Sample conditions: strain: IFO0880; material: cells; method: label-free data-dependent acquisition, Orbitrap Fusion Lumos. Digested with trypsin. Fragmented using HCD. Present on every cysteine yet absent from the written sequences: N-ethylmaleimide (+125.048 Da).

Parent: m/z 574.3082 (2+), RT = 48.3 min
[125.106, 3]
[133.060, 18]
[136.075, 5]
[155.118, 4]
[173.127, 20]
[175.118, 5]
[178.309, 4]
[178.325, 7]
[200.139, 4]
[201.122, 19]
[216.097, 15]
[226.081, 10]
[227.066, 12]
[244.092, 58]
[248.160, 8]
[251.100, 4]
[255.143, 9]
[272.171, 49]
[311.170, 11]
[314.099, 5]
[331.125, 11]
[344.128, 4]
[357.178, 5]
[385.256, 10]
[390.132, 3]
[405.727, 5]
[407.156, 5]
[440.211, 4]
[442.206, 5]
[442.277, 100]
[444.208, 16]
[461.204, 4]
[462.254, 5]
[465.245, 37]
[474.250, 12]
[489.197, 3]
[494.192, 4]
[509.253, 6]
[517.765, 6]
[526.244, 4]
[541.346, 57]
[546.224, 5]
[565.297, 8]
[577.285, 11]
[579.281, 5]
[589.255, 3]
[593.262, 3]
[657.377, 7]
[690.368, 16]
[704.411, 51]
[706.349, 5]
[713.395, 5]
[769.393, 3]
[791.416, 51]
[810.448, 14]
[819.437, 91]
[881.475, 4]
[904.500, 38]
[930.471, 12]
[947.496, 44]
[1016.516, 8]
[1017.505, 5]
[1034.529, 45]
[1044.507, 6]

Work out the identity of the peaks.
136.075 is immonium Y, 173.127 is a2, 175.118 is y1, 201.122 is b2, 216.097 is internal SQ, 244.092 is internal QD, 255.143 is y2-17, 272.171 is y2, 311.170 is b3-18, 331.125 is internal SQD, 385.256 is y3, 407.156 is internal QDY, 442.277 is y4, 444.208 is b4, 465.245 is y8-18^2, 474.250 is y8^2, 494.192 is internal SQDY, 509.253 is y9-17^2, 517.765 is y9^2, 541.346 is y5, 565.297 is precursor-18^2, 589.255 is b5-18, 704.411 is y6, 706.349 is b6, 819.437 is y7, 930.471 is y8-17, 947.496 is y8, 1016.516 is y9-18, 1017.505 is y9-17, 1034.529 is y9

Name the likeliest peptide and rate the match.
LSQDYVGLPR - very high

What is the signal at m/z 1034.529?
That's y9 at m/z 1034.529, in other words the last 9 residues (SQDYVGLPR), charge 1+.